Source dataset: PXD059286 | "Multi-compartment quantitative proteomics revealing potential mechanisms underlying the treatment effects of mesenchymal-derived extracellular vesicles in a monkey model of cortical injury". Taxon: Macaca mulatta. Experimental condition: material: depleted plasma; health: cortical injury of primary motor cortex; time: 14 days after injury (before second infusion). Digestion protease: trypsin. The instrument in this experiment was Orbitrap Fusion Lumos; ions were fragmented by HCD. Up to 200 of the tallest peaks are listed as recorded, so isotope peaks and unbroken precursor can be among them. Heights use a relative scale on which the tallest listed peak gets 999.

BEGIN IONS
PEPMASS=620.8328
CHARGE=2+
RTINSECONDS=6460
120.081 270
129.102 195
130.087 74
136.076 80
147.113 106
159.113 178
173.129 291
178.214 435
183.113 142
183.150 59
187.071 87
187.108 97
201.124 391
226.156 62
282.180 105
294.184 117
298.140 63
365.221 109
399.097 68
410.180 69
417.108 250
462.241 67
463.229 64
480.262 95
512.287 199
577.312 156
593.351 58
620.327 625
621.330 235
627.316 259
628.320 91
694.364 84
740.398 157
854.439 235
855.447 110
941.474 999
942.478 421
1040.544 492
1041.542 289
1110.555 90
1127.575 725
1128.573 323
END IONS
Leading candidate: ISVSNIDFAFK
Match probability: 0.99
Mods: none; Error: +0.9 ppm; Cleavages seen: 10 of 10; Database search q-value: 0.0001; Precursor neutral mass: 1239.651 Da; Order not fixed by the main ion series: none
Fragment matches:
| m/z | ion |
|---|---|
| 120.081 | immonium F |
| 129.102 | y1-18 |
| 130.087 | y1-17 |
| 147.113 | y1 |
| 159.113 | int. SV-28 |
| 173.129 | a2 |
| 183.113 | b2-18 |
| 187.108 | int. SV |
| 201.124 | b2 |
| 282.180 | b3-18 |
| 294.184 | y2 |
| 365.221 | y3 |
| 462.241 | y8-18^2 |
| 512.287 | y4 |
| 627.316 | y5 |
| 628.320 | y5 13C |
| 740.398 | y6 |
| 854.439 | y7 |
| 855.447 | y7 13C |
| 941.474 | y8 |
| 942.478 | y8 13C |
| 1040.544 | y9 |
| 1041.542 | y9 13C |
| 1110.555 | y10-17 |
| 1127.575 | y10 |
| 1128.573 | y10 13C |